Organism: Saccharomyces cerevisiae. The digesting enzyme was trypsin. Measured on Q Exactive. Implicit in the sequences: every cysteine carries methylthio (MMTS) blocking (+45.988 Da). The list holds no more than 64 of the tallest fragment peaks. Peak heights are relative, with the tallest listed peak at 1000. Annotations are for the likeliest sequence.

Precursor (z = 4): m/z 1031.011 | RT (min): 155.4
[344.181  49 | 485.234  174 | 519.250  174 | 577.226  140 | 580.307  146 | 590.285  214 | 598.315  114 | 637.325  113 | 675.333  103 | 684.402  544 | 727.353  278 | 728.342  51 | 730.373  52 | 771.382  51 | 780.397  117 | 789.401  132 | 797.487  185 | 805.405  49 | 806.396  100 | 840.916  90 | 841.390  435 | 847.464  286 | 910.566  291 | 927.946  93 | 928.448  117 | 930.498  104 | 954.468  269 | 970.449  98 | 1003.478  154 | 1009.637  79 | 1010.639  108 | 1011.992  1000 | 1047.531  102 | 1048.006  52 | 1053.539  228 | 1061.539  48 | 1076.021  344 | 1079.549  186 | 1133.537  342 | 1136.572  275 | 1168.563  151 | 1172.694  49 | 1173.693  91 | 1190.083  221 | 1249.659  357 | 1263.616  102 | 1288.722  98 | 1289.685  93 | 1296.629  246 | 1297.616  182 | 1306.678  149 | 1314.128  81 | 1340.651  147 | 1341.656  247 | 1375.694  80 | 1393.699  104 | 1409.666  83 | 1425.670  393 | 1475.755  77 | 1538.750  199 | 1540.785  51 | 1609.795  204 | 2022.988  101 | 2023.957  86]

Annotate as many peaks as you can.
{"b(3)": 344.181, "int. PASSAA": 485.234, "y(4)": 519.250, "b(5)": 580.307, "y(5)": 590.285, "b(6)": 637.325, "y(6)": 727.353, "b(16)-H2O^2": 789.401, "y(14)^2": 805.405, "y(15)^2": 840.916, "y(7)": 841.390, "b(8)": 847.464, "y(17)^2": 927.946, "y(17)^2 13C": 928.448, "b(9)-H2O": 930.498, "y(8)": 954.468, "y(19)-NH3^2": 1003.478, "y(19)^2": 1011.992, "y(9)": 1053.539, "b(10)-H2O": 1061.539, "y(21)^2": 1076.021, "b(10)": 1079.549, "y(22)^2": 1133.537, "b(11)": 1136.572, "y(10)": 1168.563, "y(23)^2": 1190.083, "b(12)": 1249.659, "y(24)^2": 1263.616, "y(11)": 1296.629, "b(13)": 1306.678, "y(25)^2": 1314.128, "y(39)^3": 1340.651, "b(14)-H2O": 1375.694, "b(14)": 1393.699, "y(12)": 1425.670, "y(13)": 1538.750, "y(14)": 1609.795, "y(19)": 2022.988}

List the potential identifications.
TELVHGPITMGLGSTTFLDGAPASSAAIEQDVINHAQESR
Confidence: 0.99

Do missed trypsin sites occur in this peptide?
Missed cleavages: none.